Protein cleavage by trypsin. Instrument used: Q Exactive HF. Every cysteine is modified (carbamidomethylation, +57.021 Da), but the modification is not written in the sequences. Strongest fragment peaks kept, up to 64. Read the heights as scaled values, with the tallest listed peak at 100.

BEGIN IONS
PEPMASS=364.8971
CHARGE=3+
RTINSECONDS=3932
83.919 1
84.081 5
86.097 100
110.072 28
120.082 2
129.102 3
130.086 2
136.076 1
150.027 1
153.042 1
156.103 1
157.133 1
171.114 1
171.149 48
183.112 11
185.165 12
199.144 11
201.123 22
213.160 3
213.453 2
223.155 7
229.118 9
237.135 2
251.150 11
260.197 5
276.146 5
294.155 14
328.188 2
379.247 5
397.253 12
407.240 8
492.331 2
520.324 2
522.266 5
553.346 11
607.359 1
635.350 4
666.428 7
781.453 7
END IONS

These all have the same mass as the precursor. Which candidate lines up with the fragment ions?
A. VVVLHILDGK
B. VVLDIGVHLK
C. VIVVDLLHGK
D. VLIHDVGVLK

Answer B: VVLDIGVHLK. Number of matched b and y ions: 1 for A, 6 for B, 2 for C and 2 for D.

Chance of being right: 99%
Annotated peaks:
m/z 260.197: y2
m/z 397.253: y3
m/z 553.346: y5
m/z 666.428: y6
m/z 781.453: y7
m/z 199.144: b2
m/z 129.102: y1-H2O
m/z 130.086: y1-NH3
m/z 379.247: y3-H2O
m/z 171.149: a2
m/z 171.114: internal IG
m/z 185.165: internal VL-CO
m/z 201.123: internal LD-CO
m/z 213.160: internal VL
m/z 223.155: internal HL-CO
m/z 229.118: internal LD
m/z 237.135: internal VH
m/z 251.150: internal HL
m/z 294.155: internal GVH
m/z 328.188: internal VLD
m/z 407.240: internal IGVH
m/z 84.081: K-NH3 immonium
m/z 86.097: L/I immonium
m/z 110.072: H immonium